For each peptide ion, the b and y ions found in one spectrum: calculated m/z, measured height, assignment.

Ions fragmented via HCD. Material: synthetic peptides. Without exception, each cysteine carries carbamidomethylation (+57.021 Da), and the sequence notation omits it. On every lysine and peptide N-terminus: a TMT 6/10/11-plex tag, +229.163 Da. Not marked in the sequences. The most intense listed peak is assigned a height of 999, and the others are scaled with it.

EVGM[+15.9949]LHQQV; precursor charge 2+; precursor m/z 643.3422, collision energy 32
118.086 20 y1
246.145 70 y2
359.213 80 b1
374.203 120 y3
456.744 519 b6++
458.281 60 b2
511.262 180 y4
515.303 50 b3
520.773 999 b7++
584.803 709 b8++
624.346 30 y5
662.338 170 b4
775.422 270 b5
828.403 10 y7
912.481 230 b6
1040.540 40 b7

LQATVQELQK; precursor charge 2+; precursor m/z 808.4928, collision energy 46
343.254 939 b1
376.276 370 y1
471.313 999 b2
487.298 90 y6++
504.334 180 y2
542.350 569 b3
617.418 130 y3
643.398 579 b4
742.466 180 b5
746.461 60 y4
870.525 150 b6
874.520 40 y5
973.588 10 y6
999.567 80 b7
1074.636 10 y7

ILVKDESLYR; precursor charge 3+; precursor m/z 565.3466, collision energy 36
175.119 999 y1
338.182 70 y2
343.254 400 b1
451.266 40 y3
456.338 230 b2
456.836 160 b4++
514.349 959 b5++
538.298 320 y4
570.317 110 y7++
578.871 480 b6++
619.851 200 y8++
622.387 979 b7++
667.341 639 y5
676.393 649 y9++
678.929 749 b8++
760.460 430 b9++
782.368 90 y6
1139.626 30 y7
1238.694 20 y8
1243.766 10 b7
1351.778 20 y9

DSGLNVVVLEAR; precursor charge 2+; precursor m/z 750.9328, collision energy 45
175.119 609 y1
246.156 769 y2
345.197 320 b1
375.199 50 y3
432.229 110 b2
488.283 80 y4
489.251 330 b3
587.351 80 y5
602.335 250 b4
686.420 70 y6
716.378 999 b5
785.488 40 y7
815.446 529 b6
899.531 40 y8
914.514 250 b7
1012.615 20 y9
1013.583 90 b8
1069.636 40 y10
1126.667 20 b9
1156.668 180 y11
1255.710 20 b10

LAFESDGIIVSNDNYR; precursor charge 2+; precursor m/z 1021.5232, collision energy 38
175.119 280 y1
338.182 80 y2
343.254 579 b1
414.291 440 b2
452.225 999 y3
561.360 200 b3
567.252 100 y4
690.402 210 b4
768.327 120 y6
777.434 120 b5
867.396 120 y7
892.461 380 b6
949.483 330 b7
1062.567 250 b8
1150.585 420 y10
1175.651 140 b9
1481.687 90 y13

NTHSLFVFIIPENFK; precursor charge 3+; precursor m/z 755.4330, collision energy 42
291.664 160 b3++
335.180 849 b4++
344.213 20 b1
376.276 260 y1
383.718 30 y4++
391.722 849 b5++
432.245 50 y5++
445.261 80 b2
465.256 999 b6++
514.790 260 b7++
523.344 130 y2
582.320 110 b3
588.324 50 b8++
637.387 210 y3
669.352 130 b4
766.430 110 y4
782.436 140 b5
863.482 490 y5
929.504 110 b6
976.567 30 y6
1028.573 80 b7
1175.641 30 b8

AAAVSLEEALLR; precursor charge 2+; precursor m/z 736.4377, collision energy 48
175.119 999 y1
288.203 130 y2
301.207 659 b1
372.244 709 b2
401.287 70 y3
443.282 809 b3
472.324 310 y4
542.350 450 b4
601.367 160 y5
629.382 539 b5
730.409 20 y6
742.466 140 b6
871.509 170 b7
930.525 40 y8
1000.551 80 b8
1029.594 20 y9
1071.588 20 b9
1100.631 20 y10
1171.668 20 y11

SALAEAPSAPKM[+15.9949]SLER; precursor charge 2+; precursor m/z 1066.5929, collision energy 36
175.119 220 y1
304.162 20 y2
317.202 260 b1
388.239 509 b2
417.246 70 y3
501.323 659 b3
504.278 80 y4
572.361 500 b4
680.876 50 y10++
701.403 999 b5
716.395 50 y11++
741.440 40 b11++
772.440 789 b6
780.916 10 y12++
869.493 50 b7
908.495 20 y15++
956.525 210 b8
979.537 30 b15++
1008.571 10 y6
1027.562 160 b9
1105.624 60 y7
1176.661 20 y8
1263.693 10 y9
1360.746 150 y10
1431.783 60 y11
1481.873 30 b11
1560.825 40 y12
1631.862 40 y13
1744.947 20 y14

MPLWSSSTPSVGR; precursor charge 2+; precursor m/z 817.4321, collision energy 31
175.119 70 y1
232.140 30 y2
331.209 20 y3
361.211 999 b1
458.263 30 b2
515.294 90 y5
571.348 100 b3
616.341 20 y6
637.330 70 y12++
703.373 30 y7
757.427 60 b4
790.405 50 y8
844.459 30 b5
877.437 110 y9
931.491 10 b6
1018.523 20 b7
1063.517 80 y10
1119.571 50 b8
1176.601 20 y11
1273.654 380 y12